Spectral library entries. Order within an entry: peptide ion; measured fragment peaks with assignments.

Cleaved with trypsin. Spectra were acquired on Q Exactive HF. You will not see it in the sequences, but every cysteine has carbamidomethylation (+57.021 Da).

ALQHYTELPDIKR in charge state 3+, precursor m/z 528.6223
110.072 12 immonium H
120.081 16
129.102 24
130.086 3
136.076 20 immonium Y
147.113 8
157.134 18 a2
171.113 3
175.119 29 y1
183.149 7
185.128 8 b2
185.165 11
199.109 3
200.139 3 y3-NH3++
208.652 9 y3++
213.087 10 internal PD
213.160 7
215.139 16 internal EL-CO
219.148 3
243.135 9 internal EL
249.096 3
301.127 3 internal HY
303.213 6 y2
310.177 10
314.692 70 y5++
371.232 6 y6++
409.711 11
416.296 29 y3
427.235 3 y7-NH3++
450.244 6 b4
461.576 3
474.730 7
514.776 9
531.229 5
531.324 25 y4
565.299 6
588.312 5
613.304 9 b5
614.837 4
628.377 100 y5
636.339 10 y10++
642.252 3
664.344 5
668.344 8
668.857 6
672.355 11
691.365 3 y11-H2O++
691.856 3 y11-NH3++
692.360 5
714.358 8 b6
716.358 10
736.871 6
741.461 6 y6
762.410 3
815.398 6 a7
816.337 3
825.391 18 b7-H2O
826.384 6
843.398 38 b7
870.507 5 y7
948.450 6
956.487 8 b8
971.548 3 y8
1134.618 6 y9
Posterior probability: 99%

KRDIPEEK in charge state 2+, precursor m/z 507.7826
84.081 38 immonium K-NH3
91.058 9
91.829 8
121.590 9
129.102 62 y1-H2O
130.086 34 y1-NH3
147.113 80 y1
184.177 9
215.393 12
240.134 13
258.145 75 y2-H2O
276.155 68 y2
337.883 100
400.230 27 b3
413.857 67
420.993 42
434.732 15 b7++
443.738 9 y7++
485.318 15 a4
498.778 32 parent-H2O++
499.269 33 parent-NH3++
502.254 32 y4
513.312 38 b4
739.408 87 b6
868.452 74 b7
886.469 10 y7
Posterior probability: 95%

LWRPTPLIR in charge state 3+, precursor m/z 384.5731
84.081 15
86.097 100 immonium L/I
104.053 8
110.071 2
112.087 2 immonium R-NH3
120.081 16
127.086 2
129.103 18
130.065 5
130.086 8
136.076 12
141.102 9
145.097 2
147.113 13
155.081 2
157.108 2 y1-H2O
158.092 3 y1-NH3
159.092 5 immonium W
170.060 5
173.130 2
175.119 24 y1
183.149 16 internal PL-CO
185.165 3
197.128 3
199.180 5
200.139 2
201.123 2
211.144 12 internal PL
214.154 2
218.150 2
222.655 2
244.168 2
249.159 2
249.674 6 y4++
261.159 2
271.175 2 y2-NH3
272.175 2 a2
288.203 7 y2
319.702 7
326.160 9
327.686 2 b5++
328.708 33
343.187 6 internal WR
345.224 2
372.229 2
401.288 11 y3
426.772 16 y7++
446.272 16
456.268 2 b3
457.258 2
492.296 2
497.798 9
498.345 17 y4
507.339 2
510.809 3 y8-H2O++
513.296 2
519.814 70 y8++
541.283 3
559.355 15
654.364 7 b5
655.376 2
656.412 9
678.421 2 y6-H2O
696.441 11 y6
Posterior probability: 99%

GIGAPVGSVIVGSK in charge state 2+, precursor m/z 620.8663
86.097 53 immonium L/I
101.071 8
102.055 3
104.053 3
110.072 20
120.081 46
129.102 24 y1-H2O
130.086 6 y1-NH3
136.075 12
141.102 6 internal AP-CO
143.118 34 a2
147.113 10 y1
159.091 3
169.098 6 internal AP
169.133 34 internal PV-CO
171.113 28 b2
173.129 3
175.119 15
183.113 6
185.165 5 internal VI-CO
191.117 14
197.128 42 internal PV
200.139 14 a3
201.124 3
213.159 3 internal VI
219.113 3
226.119 3 internal GAP
228.134 100 b3
252.133 9
254.149 12 internal PVG
271.145 3
271.176 44 a4
274.187 6
291.166 10 y3
299.172 21 b4
322.186 8
327.203 10
341.181 6 internal PVGS
387.677 6
390.234 13 y4
399.204 14
418.219 3
422.239 6
427.196 8
440.252 6 internal PVGSV
471.785 59 y10++
503.318 9 y5
543.323 4
547.284 16
553.338 12 internal PVGSVI
612.366 3
648.330 28
652.402 6
717.371 8
746.441 46 y8
795.400 26
816.439 9
845.517 13 y9
883.404 5
915.515 10
942.565 93 y10
1013.506 7
1014.552 3
1070.616 9 y12
Posterior probability: 99%